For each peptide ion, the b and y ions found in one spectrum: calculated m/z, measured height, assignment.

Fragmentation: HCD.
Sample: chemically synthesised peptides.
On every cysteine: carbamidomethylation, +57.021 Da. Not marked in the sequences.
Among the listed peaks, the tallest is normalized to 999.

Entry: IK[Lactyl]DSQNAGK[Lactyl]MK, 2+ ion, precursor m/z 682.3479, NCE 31
147.113	537	y1
278.153	206	y2
314.207	379	b2
415.206	211	b7^2
429.234	246	b3
478.269	188	y3
535.291	193	y4
606.328	269	y5
625.806	365	y10^2
720.371	352	y6
848.429	311	y7
935.461	386	y8
1050.488	999	y9
1086.543	34	b9
1250.604	119	y10

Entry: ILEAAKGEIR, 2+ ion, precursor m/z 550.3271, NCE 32
175.119	210	y1
227.175	296	b2
288.203	33	y2
301.685	4	y5^2
337.203	41	y6^2
342.208	6	b7^2
356.218	37	b3
372.722	10	y7^2
417.246	6	y3
427.255	16	b4
437.243	39	y8^2
493.785	19	y9^2
498.292	8	b5
602.362	86	y5
673.399	159	y6
683.409	1	b7
744.436	365	y7
873.479	999	y8
986.563	127	y9

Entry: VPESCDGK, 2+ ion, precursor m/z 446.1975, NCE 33
147.113	999	y1
197.128	204	b2
204.134	222	y2
413.203	227	b4

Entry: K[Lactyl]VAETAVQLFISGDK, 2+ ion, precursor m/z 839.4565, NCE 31
147.113	329	y1
262.140	110	y2
300.192	922	b2
319.161	149	y3
371.229	736	b3
390.219	8	y7^2
406.193	586	y4
500.271	198	b4
519.277	408	y5
601.319	61	b5
654.346	57	y12^2
666.346	415	y6
672.356	82	b6
689.864	14	y13^2
766.404	6	b14^2
771.425	85	b7
779.430	239	y7
899.483	70	b8
907.488	350	y8
1006.557	446	y9
1077.594	402	y10
1178.642	316	y11
1307.684	399	y12
1378.721	999	y13
1477.790	140	y14

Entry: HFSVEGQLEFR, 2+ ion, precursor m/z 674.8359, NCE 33
175.119	51	y1
285.135	575	b2
322.187	160	y2
372.167	50	b3
451.230	22	y3
471.235	17	b4
564.314	19	y4
600.278	26	b5
692.373	11	y5
749.394	200	y6
785.358	24	b7
878.437	182	y7
898.442	10	b8
977.505	156	y8
1027.484	29	b9
1064.537	999	y9
1174.553	7	b10
1211.605	496	y10

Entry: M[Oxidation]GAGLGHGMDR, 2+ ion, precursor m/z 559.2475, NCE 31
175.119	413	y1
205.064	593	b2
276.101	347	b3
290.146	65	y2
308.137	97	y5^2
333.123	181	b4
336.648	86	y6^2
393.190	96	y7^2
414.678	5	b9^2
421.186	77	y3
421.701	191	y8^2
446.207	50	b5
457.219	207	y9^2
478.208	474	y4
485.730	185	y10^2
503.228	26	b6
615.267	288	y5
640.287	40	b7
672.288	999	y6
697.309	18	b8
785.372	147	y7
842.394	719	y8
913.431	161	y9
943.376	33	b10
970.452	216	y10

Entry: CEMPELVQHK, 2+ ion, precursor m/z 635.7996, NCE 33
147.113	113	y1
284.172	157	y2
290.081	999	b2
412.230	105	y3
421.121	238	b3
425.743	153	y7^2
491.263	57	y8^2
511.299	109	y4
624.383	122	y5
753.425	81	y6
850.478	872	y7
981.519	251	y8
1110.561	20	y9

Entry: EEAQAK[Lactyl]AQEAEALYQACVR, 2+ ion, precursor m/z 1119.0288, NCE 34
175.119	999	y1
259.092	592	b2
274.187	263	y2
330.130	482	b3
458.188	386	b4
529.225	492	b5
729.341	275	b6
800.378	144	b7
928.437	150	b8

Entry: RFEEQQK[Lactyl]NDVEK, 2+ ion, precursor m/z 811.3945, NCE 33
147.113	405	y1
276.155	329	y2
304.177	49	b2
375.224	162	y3
433.219	136	b3
490.251	59	y4
509.751	142	b7^2
562.262	222	b4
604.294	95	y5
624.286	160	b9^2
690.321	204	b5
804.410	35	y6
818.379	362	b6
1018.495	224	b7
1132.538	114	b8
1247.565	999	b9
1346.634	238	b10
1475.676	234	b11

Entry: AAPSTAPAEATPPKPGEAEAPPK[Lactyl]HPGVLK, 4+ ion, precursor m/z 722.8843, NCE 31
143.081	101	b2
147.113	69	y1
240.134	25	b3
260.197	114	y2
428.214	24	b5
499.251	45	b6
501.272	3	y14^3
513.340	159	y5
522.814	795	y9^2
558.332	77	y10^2
641.023	24	y18^3
650.398	42	y6
674.705	52	y19^3
694.364	9	b15^2
722.875	999	b16^2
796.384	2	b9
797.429	65	y23^3
799.930	19	y15^2
850.515	3	y7
854.790	18	y25^3
912.504	46	y17^2
916.152	13	y27^3
947.567	78	y8
961.031	222	y18^2
968.468	19	b11
1011.555	14	y19^2
1044.620	238	y9
1047.073	14	y20^2
1111.594	63	y21^2
1115.657	18	y10
1147.113	37	y22^2
1195.639	151	y23^2
1315.737	4	y12
1598.854	2	y15

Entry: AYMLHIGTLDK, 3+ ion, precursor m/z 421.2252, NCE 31
147.113	449	y1
235.108	241	b2
238.639	5	y4^2
262.140	234	y2
267.150	2	y5^2
365.191	20	b6^2
366.148	14	b3
375.224	81	y3
392.222	999	y7^2
448.764	390	y8^2
476.271	39	y4
514.284	585	y9^2
533.293	494	y5
595.816	214	y10^2
616.291	21	b5
646.377	468	y6
783.436	358	y7
896.520	136	y8
1027.560	20	y9

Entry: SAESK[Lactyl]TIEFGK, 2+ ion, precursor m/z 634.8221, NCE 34
147.113	384	y1
159.076	999	b2
204.134	553	y2
288.119	248	b3
288.137	38	b5^2
351.203	912	y3
375.151	63	b4
447.750	73	y7^2
480.245	621	y4
593.329	382	y5
694.377	930	y6
894.493	288	y7
918.441	36	b8
981.525	737	y8
1110.568	322	y9